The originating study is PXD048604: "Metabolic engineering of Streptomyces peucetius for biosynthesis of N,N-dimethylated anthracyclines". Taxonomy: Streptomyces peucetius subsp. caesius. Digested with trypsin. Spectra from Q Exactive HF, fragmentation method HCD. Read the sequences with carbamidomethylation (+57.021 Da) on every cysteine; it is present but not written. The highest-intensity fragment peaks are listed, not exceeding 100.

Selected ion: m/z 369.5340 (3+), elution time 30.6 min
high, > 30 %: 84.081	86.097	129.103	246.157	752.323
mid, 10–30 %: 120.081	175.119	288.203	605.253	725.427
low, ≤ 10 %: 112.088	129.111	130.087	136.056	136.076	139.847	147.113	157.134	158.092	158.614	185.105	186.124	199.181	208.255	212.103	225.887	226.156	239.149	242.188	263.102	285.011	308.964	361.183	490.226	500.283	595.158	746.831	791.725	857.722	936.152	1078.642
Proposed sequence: ILKFDEDAR
Match probability: 0.99
PTMs: none
Error: +3.1 ppm
Bonds covered: 6 of 8
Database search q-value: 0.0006
Taxon: Streptomyces peucetius
Stretches of unproven order: I1-K3
Labelled peaks:
  86.097 immonium L/I
  246.157 y2
  84.081 immonium K-NH3
  752.323 y6
  175.119 y1
  120.081 immonium F
  605.253 y5
  490.226 y4
  199.181 a2
  158.092 y1-NH3
  242.188 int(LK)
  361.183 y3
  112.088 immonium R-NH3
  263.102 int(FD)